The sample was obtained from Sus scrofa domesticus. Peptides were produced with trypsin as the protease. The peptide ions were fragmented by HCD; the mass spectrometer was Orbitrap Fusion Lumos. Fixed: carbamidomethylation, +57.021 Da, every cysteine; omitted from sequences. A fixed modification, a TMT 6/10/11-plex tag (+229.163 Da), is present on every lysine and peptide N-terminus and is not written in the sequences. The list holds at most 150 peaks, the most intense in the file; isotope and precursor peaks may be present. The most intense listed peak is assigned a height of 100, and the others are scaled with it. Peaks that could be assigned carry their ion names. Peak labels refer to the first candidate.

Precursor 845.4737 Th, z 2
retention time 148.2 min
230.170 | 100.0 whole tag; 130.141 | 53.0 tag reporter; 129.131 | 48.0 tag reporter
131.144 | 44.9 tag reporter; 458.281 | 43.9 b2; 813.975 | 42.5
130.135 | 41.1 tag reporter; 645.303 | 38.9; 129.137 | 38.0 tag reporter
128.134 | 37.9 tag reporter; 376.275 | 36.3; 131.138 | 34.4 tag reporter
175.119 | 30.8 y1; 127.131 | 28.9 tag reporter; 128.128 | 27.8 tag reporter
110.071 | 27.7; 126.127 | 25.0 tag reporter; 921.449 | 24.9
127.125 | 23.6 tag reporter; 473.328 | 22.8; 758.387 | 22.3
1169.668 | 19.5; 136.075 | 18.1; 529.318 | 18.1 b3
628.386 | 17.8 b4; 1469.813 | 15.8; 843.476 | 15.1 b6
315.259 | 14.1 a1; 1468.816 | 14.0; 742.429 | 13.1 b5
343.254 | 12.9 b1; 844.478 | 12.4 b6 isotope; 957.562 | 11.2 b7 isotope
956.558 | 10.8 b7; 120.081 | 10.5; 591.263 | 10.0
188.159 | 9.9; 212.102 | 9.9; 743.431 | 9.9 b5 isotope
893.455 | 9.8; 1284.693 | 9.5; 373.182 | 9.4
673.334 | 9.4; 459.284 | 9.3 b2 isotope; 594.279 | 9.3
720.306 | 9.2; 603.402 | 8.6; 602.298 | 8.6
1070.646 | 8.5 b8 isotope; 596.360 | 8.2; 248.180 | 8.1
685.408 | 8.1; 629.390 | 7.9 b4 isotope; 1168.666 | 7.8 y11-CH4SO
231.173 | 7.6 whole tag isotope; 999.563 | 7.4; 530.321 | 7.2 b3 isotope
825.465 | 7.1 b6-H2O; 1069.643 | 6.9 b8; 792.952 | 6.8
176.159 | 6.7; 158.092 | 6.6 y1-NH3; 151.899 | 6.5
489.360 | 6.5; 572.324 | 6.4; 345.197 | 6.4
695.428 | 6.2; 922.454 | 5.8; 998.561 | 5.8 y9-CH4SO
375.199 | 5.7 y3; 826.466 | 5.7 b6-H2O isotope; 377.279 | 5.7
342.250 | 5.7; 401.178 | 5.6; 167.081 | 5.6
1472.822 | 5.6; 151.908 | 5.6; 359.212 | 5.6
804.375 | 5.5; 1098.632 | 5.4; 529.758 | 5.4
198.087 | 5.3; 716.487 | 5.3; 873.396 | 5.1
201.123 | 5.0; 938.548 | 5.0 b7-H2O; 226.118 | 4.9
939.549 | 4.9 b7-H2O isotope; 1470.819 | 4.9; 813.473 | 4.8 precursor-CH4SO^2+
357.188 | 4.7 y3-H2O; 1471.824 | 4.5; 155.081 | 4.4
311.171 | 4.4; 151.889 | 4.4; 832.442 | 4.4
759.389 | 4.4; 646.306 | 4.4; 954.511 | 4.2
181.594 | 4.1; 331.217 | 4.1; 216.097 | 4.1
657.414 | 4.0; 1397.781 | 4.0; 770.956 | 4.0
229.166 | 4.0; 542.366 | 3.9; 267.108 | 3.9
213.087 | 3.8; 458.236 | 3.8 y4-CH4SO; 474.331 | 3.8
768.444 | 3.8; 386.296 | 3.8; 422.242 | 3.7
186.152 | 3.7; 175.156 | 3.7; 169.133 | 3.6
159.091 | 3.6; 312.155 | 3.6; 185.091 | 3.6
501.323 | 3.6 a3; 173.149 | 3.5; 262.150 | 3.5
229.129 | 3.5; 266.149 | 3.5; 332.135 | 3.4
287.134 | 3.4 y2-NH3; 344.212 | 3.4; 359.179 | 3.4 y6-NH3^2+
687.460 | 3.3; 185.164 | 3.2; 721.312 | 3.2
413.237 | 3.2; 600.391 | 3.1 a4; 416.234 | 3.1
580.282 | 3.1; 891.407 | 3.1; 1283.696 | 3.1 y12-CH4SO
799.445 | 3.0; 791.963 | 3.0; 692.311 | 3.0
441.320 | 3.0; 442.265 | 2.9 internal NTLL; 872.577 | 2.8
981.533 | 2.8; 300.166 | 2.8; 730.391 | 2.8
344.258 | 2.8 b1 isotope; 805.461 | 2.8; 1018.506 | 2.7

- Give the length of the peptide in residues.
  13 amino acid residues.

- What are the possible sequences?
  LDAVNTLLVM[Oxidation]AER
Estimated probability: 99%

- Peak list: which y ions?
  y1 and y3.